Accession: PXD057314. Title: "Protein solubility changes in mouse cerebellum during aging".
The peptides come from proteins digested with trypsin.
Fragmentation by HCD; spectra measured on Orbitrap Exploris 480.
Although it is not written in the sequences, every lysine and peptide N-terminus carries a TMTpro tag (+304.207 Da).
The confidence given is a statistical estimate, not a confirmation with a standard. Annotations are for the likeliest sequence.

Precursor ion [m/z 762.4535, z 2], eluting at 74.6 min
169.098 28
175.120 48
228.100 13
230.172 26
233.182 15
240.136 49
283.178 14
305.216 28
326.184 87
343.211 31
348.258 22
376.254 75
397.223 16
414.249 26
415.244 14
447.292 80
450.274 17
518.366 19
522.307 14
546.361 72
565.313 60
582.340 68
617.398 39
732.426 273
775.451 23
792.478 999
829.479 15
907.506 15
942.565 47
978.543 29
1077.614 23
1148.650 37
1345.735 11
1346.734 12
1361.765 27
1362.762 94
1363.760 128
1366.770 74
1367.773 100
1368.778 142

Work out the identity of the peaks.
ion	m/z
y1	175.120
y3	343.211
y4	414.249
y6	582.340
y8	792.478
y9	907.506
y10	978.543
y11	1077.614
y12	1148.650
b1	376.254
b2	447.292
b3	546.361
b4	617.398
b5	732.426
b6	829.479
b7	942.565
y3-NH3	326.184
y4-NH3	397.223
y6-NH3	565.313
y8-NH3	775.451
a1	348.258
a3	518.366
internal-PA	169.098
internal-PAA	240.136
internal-PIPAA	450.274
intact tag	305.216

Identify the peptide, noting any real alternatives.
AAVADPIPAAPAR
Confidence in the match: very high, 99%

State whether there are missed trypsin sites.
Count: 0.